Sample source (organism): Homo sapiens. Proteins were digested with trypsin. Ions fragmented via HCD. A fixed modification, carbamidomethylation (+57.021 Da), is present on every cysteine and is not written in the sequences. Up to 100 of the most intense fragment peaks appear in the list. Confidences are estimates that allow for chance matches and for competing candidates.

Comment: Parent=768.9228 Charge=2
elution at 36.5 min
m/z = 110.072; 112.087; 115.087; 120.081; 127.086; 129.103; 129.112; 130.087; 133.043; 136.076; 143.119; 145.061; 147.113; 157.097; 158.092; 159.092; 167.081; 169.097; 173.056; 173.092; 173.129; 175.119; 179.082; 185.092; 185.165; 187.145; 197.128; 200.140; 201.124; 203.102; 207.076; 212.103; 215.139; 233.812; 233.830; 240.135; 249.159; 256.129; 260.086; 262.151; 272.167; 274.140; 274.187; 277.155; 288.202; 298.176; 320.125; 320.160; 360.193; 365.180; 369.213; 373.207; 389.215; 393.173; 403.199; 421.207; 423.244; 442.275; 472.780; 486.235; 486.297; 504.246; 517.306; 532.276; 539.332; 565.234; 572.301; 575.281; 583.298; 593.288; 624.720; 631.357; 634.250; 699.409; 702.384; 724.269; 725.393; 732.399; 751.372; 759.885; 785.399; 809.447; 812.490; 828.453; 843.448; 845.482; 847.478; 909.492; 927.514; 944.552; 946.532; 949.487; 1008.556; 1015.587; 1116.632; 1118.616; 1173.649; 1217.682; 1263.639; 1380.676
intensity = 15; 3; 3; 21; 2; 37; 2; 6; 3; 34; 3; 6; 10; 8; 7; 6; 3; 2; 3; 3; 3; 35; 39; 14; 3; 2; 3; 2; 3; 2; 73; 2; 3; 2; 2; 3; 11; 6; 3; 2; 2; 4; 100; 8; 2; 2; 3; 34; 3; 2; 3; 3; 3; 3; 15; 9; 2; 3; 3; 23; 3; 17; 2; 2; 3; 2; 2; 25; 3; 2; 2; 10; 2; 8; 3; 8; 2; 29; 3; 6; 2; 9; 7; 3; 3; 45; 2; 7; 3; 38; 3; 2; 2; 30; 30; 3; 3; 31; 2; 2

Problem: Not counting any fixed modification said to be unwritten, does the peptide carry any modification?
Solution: Yes. Reportable: carbamylation on the N-terminus.

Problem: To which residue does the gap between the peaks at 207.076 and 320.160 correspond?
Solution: The gap amounts to 113.084; the matching residue is leucine or isoleucine (L/I) at residue mass 113.084.

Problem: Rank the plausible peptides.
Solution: [+43.0058]-YLTTAVITNKDVR
Chance of being right: 99%

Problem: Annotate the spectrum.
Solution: 175.119 y1 | 274.187 y2 | 389.215 y3 | 517.306 y4 | 631.357 y5 | 732.399 y6 | 845.482 y7 | 423.244 y7++ | 944.552 y8 | 472.780 y8++ | 1015.587 y9 | 1116.632 y10 | 1217.682 y11 | 207.076 b1 | 320.160 b2 | 421.207 b3 | 593.288 b5 | 158.092 y1-NH3 | 828.453 y7-NH3 | 403.199 b3-H2O | 504.246 b4-H2O | 575.281 b5-H2O | 179.082 a1 | 173.092 internal TA | 185.092 internal TT-H2O | 187.145 internal LT-CO | 197.128 internal LT-H2O | 203.102 internal TT | 215.139 internal LT | 256.129 internal TTA-H2O | 274.140 internal TTA | 373.207 internal TTAV | 112.087 immonium R-NH3 | 129.112 immonium R | 136.076 immonium Y